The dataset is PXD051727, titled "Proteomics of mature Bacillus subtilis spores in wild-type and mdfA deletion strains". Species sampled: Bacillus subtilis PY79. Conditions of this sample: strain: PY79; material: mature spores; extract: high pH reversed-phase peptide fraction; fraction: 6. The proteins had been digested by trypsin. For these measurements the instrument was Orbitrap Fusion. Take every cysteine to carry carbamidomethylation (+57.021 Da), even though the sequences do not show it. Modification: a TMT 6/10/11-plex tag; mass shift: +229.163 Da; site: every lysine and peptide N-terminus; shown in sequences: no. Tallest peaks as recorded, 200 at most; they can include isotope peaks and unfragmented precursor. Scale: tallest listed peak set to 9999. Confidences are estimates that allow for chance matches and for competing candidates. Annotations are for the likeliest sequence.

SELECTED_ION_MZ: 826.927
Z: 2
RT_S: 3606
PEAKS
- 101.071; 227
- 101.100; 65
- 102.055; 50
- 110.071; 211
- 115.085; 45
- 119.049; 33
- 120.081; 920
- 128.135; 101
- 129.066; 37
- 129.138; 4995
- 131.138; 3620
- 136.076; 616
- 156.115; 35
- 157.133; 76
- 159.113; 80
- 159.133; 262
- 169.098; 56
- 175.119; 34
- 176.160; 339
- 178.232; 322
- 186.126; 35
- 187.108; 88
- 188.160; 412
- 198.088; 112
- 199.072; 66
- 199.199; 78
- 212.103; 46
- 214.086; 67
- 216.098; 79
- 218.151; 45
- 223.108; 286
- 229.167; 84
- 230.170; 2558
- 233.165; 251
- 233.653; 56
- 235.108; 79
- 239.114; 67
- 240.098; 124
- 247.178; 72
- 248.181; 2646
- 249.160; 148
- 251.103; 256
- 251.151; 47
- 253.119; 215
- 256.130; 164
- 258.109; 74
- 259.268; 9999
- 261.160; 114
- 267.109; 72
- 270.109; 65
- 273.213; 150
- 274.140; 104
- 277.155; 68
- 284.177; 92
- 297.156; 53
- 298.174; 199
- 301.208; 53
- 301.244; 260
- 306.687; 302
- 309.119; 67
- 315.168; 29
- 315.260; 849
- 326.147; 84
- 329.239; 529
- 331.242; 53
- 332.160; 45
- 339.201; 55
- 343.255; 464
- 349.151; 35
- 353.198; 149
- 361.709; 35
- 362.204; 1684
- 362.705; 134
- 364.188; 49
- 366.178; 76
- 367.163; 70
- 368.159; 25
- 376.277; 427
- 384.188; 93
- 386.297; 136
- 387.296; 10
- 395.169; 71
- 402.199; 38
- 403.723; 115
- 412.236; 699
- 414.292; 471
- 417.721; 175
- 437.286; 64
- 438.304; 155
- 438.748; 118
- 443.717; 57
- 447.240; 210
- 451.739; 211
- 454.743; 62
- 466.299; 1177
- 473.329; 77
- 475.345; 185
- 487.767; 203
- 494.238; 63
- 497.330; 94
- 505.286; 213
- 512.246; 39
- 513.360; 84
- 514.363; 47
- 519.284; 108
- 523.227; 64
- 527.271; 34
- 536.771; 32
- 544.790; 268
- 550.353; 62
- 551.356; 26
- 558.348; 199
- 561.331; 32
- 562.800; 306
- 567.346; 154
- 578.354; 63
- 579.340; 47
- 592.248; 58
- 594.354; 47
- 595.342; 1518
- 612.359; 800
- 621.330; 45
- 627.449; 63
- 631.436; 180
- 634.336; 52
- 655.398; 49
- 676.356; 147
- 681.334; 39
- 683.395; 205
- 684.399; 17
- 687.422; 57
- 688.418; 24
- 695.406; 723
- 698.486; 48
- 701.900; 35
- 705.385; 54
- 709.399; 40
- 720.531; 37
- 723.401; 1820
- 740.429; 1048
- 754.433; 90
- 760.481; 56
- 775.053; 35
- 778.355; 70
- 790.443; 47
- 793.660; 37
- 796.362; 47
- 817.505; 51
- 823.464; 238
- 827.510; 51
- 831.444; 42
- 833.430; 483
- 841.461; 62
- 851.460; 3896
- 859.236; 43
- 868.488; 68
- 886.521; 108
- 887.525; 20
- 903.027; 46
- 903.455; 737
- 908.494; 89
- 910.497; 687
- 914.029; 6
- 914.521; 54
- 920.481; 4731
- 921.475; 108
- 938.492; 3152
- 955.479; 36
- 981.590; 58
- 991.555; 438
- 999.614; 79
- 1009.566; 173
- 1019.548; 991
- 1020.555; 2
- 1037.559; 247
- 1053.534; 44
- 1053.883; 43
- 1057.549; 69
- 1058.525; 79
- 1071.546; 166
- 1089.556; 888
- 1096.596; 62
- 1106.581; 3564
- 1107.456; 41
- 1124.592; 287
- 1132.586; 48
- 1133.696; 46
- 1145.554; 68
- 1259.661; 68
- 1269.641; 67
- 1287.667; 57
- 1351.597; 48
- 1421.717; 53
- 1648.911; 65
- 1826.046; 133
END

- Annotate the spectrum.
  - 253.119: y2
- 1058.525: y9
- 329.239: b1
- 466.299: b2
- 595.342: b3
- 723.401: b4
- 851.460: b5
- 938.492: b6
- 1037.559: b7
- 519.284: b7++
- 1124.592: b8
- 562.800: b8++
- 1287.667: b9
- 235.108: y2-H2O
- 705.385: b4-H2O
- 920.481: b6-H2O
- 1019.548: b7-H2O
- 1106.581: b8-H2O
- 1269.641: b9-H2O
- 301.244: a1
- 438.304: a2
- 567.346: a3
- 695.406: a4
- 823.464: a5
- 910.497: a6
- 1009.566: a7
- 1096.596: a8
- 1259.661: a9
- 159.113: internal-SV-CO
- 169.098: internal-SV-H2O
- 187.108: internal-SV
- 198.088: internal-QS-H2O
- 216.098: internal-QS
- 223.108: internal-SY-CO
- 233.165: internal-LF-CO
- 239.114: internal-HE-CO
- 240.098: internal-EQ-H2O
- 249.160: internal-YL-CO
- 251.103: internal-SY
- 256.130: internal-SVS-H2O
- 258.109: internal-EQ
- 261.160: internal-LF
- 267.109: internal-HE
- 274.140: internal-SVS
- 277.155: internal-YL
- 297.156: internal-QSV-H2O
- 315.168: internal-QSV
- 364.188: internal-SYL
- 395.169: internal-HEQ
- 402.199: internal-QSVS
- 523.227: internal-HEQQ
- 101.071: Q immonium
- 102.055: E immonium
- 110.071: H immonium
- 120.081: F immonium
- 136.076: Y immonium
- 230.170: whole tag
- 128.135: tag reporter
- 129.138: tag reporter
- 131.138: tag reporter
- 1020.555: b7-H2O M+1

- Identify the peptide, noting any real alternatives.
  VHEQQSVSYLFS, 0.99

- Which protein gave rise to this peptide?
  Ribose-phosphate pyrophosphokinase (prs, P14193), residues 306 to 317.

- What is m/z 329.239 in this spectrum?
  The peak at m/z 329.239 is the ion b1, which here means the first residue (V), charge 1+.